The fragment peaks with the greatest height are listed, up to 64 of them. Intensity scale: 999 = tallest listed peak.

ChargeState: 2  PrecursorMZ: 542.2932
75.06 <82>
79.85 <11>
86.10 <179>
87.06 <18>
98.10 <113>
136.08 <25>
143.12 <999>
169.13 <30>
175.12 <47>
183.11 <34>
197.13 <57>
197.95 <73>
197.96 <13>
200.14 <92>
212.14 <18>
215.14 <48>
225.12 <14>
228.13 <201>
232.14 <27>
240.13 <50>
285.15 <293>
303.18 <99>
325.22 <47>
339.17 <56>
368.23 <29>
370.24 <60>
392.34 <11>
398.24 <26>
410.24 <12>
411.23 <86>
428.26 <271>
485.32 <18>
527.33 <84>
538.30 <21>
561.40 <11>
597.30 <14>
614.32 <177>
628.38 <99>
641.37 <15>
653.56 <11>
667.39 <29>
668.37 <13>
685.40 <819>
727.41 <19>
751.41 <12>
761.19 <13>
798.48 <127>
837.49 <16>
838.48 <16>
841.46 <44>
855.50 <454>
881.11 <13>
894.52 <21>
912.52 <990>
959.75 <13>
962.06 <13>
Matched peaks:
- 175.12: y1
- 303.18: y2
- 614.32: y5
- 727.41: y6
- 841.46: y7
- 597.30: y5-NH3
- 225.12: b2-H2O
- 339.17: b3-H2O
- 215.14: a2
- 86.10: L/I immonium
- 87.06: N immonium
Top candidate: ELNLPVDQR (prob. 90%)
Theoretical neutral mass: 1082.5720 Da; Bond coverage: 5 of 8

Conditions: Material from Schistosoma mansoni was analysed. Sample conditions: material: esophageal fragment of adult worm; time: adult, 45 days after mouse infection. Proteins were proteolysed with trypsin. The spectra were recorded on Q Exactive HF.